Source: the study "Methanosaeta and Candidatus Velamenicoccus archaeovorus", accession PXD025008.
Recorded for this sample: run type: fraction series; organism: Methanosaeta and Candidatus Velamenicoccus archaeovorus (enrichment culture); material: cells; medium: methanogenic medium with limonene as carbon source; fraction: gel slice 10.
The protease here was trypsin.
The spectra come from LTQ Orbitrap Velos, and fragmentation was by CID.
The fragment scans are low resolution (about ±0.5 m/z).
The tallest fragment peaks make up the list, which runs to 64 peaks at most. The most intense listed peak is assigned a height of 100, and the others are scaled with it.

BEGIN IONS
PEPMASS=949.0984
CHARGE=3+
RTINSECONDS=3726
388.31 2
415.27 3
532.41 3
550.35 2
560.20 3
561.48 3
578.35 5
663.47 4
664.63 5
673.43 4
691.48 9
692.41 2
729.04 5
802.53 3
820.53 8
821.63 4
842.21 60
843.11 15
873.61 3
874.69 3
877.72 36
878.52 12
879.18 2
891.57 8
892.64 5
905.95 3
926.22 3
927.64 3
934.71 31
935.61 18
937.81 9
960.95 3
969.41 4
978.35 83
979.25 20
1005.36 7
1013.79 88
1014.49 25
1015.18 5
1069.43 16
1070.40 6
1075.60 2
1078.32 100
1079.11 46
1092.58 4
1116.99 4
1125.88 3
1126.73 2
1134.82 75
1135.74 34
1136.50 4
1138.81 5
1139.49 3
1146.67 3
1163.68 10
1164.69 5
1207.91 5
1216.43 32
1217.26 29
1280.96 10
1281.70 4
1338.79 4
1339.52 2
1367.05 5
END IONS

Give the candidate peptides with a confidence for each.
LGDEYLEASNAPEEERDFAEYELR, firm, 99%

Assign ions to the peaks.
b4	415.27
a5	550.35
b5	578.35
a6	663.47
b6-H2O	673.43
b6	691.48
y11++	729.04
b7-H2O	802.53
b7	820.53
b7 13C	821.63
y13++	842.21
b8-H2O	873.61
y14++	877.72
b8	891.57
b8 13C	892.64
y7	927.64
y15++	934.71
y16++	978.35
y17++	1013.79
b19++ or y18-H2O++	1069.43
b10-NH3	1075.60
y18++	1078.32
b10	1092.58
y19++	1134.82
b11-NH3	1146.67
b11	1163.68
b11 13C	1164.69
y20++	1216.43
y21++	1280.96

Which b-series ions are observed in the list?
b4, b5, b6, b7, b8, b10 and b11.

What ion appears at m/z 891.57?
The ion b8 accounts for m/z 891.57: the first 8 residues (LGDEYLEA), charge 1+.